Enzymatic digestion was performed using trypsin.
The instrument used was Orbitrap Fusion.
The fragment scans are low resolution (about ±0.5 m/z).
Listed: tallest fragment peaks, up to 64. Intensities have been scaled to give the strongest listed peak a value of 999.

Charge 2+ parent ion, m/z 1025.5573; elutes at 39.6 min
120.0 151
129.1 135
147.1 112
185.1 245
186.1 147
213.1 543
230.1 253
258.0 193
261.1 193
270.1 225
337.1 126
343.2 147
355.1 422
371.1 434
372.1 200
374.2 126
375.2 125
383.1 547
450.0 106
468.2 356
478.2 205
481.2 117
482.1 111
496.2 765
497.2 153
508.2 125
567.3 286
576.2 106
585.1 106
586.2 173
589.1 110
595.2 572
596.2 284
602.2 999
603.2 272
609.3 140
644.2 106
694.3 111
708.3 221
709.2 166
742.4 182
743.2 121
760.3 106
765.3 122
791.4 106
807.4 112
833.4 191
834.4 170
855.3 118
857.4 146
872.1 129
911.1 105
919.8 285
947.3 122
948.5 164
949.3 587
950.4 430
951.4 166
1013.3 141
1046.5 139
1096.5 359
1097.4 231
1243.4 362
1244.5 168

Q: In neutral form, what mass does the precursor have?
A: 2049.100 Da, where the mass equals 2 times (m/z − 1.00728).

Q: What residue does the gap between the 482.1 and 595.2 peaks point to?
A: Peak-to-peak difference 113.1; matches leucine or isoleucine (L/I), residue mass 113.1.

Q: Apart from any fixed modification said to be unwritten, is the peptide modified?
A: No, there is none to report.

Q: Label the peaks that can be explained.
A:
mz,ion
147.1,y_1
261.1,y_2
374.2,y_3
602.2,y_5
765.3,y_6
949.3,y_8
1096.5,y_9
1243.4,y_10
213.1,b_2
482.1,b_5
595.2,b_6
708.3,b_7
807.4,b_8
185.1,a_2
567.3,a_6
120.0,immonium F
596.2,b_6 isotope
603.2,y_5 isotope
950.4,y_8 isotope
1097.4,y_9 isotope
1244.5,y_10 isotope

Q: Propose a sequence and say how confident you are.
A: IVPDGLLVFFPSYPMLNK
Chance of being right: 0.99
Other possibilities: none close

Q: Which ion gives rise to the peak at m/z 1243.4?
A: Peak at m/z 1243.4, assigned y_10: the last 10 residues (FFPSYPMLNK), charge 1+.

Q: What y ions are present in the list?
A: y1, y2, y3, y5, y6, y8, y9 and y10.

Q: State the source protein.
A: Regulator of telomere elongation helicase 1 homolog (Rtel1, Q9W484, Drosophila melanogaster), residues 552 to 569.

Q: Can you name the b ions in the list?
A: b2, b5, b6, b7 and b8.